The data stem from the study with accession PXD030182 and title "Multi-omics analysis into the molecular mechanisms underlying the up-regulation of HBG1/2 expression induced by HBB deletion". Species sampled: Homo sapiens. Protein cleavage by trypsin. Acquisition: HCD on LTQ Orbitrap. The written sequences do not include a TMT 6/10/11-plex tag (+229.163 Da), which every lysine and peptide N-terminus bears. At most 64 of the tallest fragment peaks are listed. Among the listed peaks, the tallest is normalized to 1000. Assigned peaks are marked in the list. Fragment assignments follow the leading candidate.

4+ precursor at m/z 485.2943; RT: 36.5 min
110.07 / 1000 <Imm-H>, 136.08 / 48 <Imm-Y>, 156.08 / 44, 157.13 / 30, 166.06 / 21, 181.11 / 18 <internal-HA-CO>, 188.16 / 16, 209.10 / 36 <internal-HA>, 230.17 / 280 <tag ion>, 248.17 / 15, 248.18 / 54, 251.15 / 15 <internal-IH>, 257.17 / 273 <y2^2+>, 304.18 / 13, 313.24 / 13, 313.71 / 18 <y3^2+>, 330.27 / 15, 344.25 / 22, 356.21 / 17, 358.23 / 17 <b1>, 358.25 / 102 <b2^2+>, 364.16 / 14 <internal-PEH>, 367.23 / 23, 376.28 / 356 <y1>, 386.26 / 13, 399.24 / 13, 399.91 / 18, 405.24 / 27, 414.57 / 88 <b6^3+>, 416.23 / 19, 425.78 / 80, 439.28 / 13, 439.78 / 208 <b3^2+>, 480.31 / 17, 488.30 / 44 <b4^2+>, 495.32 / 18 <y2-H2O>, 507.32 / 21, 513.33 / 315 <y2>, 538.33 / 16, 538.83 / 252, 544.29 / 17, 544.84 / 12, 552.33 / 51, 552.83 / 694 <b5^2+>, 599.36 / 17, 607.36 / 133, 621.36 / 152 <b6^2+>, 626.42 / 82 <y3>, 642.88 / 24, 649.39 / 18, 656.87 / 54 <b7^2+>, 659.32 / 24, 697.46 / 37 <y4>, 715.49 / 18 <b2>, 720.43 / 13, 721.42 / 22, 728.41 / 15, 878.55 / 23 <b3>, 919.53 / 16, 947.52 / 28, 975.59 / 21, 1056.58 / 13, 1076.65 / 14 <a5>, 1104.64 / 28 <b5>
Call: QKYPEHAIHK (99%)
Mods: only the fixed ones; Elemental formula: C81[13C]12H147N20[15N]3O21; Source protein: DNA replication licensing factor MCM5 (MCM5, P33992); Position in protein: 701-710; Stretches of unproven order: none